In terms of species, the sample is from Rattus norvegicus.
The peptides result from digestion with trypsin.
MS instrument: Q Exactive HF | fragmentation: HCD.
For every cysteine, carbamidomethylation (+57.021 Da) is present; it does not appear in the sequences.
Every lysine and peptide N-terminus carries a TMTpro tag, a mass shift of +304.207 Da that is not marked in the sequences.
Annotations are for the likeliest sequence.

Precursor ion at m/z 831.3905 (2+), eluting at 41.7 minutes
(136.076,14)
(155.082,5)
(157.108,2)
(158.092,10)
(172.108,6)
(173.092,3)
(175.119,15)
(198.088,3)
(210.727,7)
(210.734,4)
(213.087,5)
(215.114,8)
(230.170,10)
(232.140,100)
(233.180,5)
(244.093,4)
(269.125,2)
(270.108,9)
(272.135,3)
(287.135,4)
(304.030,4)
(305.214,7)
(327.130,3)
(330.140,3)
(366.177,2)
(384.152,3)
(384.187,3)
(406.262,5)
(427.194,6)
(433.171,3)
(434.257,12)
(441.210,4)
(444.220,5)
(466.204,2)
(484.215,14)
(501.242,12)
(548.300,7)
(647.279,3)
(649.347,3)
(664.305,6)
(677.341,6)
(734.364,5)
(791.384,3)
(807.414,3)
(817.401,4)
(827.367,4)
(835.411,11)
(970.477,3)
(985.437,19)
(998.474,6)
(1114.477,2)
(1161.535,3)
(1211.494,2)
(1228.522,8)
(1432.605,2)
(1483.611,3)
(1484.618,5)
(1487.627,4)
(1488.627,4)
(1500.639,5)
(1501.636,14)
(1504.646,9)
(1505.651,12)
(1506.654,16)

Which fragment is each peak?
immonium Y (136.076); int(GP) (155.082); y1-18 (157.108); y1-17 (158.092); y1 (175.119); int(PD) (213.087); y2-17 (215.114); y2 (232.140); int(NE) (244.093); int(GPD) (270.108); tag ion (305.214); int(GPDG) (327.130); y3-17 (330.140); a1 (406.262); y4-17 (427.194); int(YGPD) (433.171); b1 (434.257); y4 (444.220); y5-17 (484.215); y5 (501.242); b2 (548.300); y6-17 (647.279); a3 (649.347); y6 (664.305); b3 (677.341); b4 (734.364); a5 (807.414); b5-18 (817.401); y7 (827.367); b5 (835.411); a6 (970.477); y9 (985.437); b6 (998.474); y10 (1114.477); b7 (1161.535); y11-17 (1211.494); y11 (1228.522)

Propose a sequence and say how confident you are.
ENEGTYYGPDGR 99%

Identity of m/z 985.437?
The ion at m/z 985.437 is y9, corresponding to the last 9 residues (GTYYGPDGR), charge 1+.